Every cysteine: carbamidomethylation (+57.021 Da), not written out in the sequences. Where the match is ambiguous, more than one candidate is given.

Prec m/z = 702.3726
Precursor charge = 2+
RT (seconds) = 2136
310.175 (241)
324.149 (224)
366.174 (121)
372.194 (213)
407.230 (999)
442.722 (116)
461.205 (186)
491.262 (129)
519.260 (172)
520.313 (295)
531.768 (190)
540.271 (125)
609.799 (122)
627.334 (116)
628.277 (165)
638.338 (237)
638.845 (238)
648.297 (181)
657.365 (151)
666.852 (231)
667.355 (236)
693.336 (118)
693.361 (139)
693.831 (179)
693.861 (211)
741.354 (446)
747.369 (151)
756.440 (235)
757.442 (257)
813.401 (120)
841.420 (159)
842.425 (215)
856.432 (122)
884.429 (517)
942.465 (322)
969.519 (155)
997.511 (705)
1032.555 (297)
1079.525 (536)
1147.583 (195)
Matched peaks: 310.18 y2+ +YK, 407.23 y3+ +P, 520.31 y4+ +I, 657.37 y5+ +H, 756.44 y6+ +V, 1032.56 y8+ +FE, 1147.58 y9+ +D, 638.34 y10++ +K, 666.85 y11++ +G, 372.19 b4+, 519.26 b5+ +F, 648.30 b6+ +E, 747.37 b7+ +V, 884.43 b8+ +H, 442.72 b8++, 997.51 b9+ +I, 491.26 a5+, 856.43 a8+, 969.52 a9+, 693.36 precursor-H2O++, 693.86 precursor-NH3++, 638.85 y10++ isotope, 667.36 y11++ isotope
Interpretation: AGKDFEVHIPYK
Confidence in the match: confident
Molecular formula: C66H98N16O18 | Mass error: +4.4 ppm | Bond coverage: 10 of 11 | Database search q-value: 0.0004

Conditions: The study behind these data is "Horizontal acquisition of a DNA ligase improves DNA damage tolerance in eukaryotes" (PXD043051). organism=Adineta vaga. Experimental condition: material: whole animal soluble protein extract. Protease for the digest: trypsin. Instrument = timsTOF Pro.